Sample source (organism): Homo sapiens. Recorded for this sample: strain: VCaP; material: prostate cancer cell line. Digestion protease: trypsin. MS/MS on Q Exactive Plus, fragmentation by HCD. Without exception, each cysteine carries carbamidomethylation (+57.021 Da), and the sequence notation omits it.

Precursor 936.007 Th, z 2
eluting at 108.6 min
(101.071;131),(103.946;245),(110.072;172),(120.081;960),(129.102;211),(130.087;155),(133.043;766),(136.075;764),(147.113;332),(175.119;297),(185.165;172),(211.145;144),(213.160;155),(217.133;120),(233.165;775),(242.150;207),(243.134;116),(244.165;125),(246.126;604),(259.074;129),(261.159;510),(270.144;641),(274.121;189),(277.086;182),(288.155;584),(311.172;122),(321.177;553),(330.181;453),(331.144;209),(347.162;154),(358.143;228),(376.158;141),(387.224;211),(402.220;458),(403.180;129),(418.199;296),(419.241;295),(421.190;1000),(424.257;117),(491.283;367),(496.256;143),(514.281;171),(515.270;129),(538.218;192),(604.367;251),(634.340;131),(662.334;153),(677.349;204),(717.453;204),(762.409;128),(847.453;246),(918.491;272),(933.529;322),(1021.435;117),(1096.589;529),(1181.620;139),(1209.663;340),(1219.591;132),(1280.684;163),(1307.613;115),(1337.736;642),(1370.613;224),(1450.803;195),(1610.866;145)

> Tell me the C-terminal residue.
Lysine [K].

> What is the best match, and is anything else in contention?
FICIGALYSELLAVSSK - 99%

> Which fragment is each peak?
120.081 Imm-F, 129.102 y1-H2O+, 130.087 y1-NH3+, 133.043 Imm-C(cam), 136.075 Imm-Y, 147.113 y1+, 233.165 a2+, 242.150 int IGA, 243.134 int EL, 246.126 int IC-CO, 261.159 b2+, 274.121 int IC, 321.177 y3+, 331.144 int CIG, 403.180 b3-H2O+, 421.190 b3+, 491.283 y5+, 604.367 y6+, 634.340 a6+, 662.334 b6+, 717.453 y7+, 933.529 y9+, 1096.589 y10+, 1209.663 y11+, 1337.736 y13+, 1450.803 y14+, 1610.866 y15+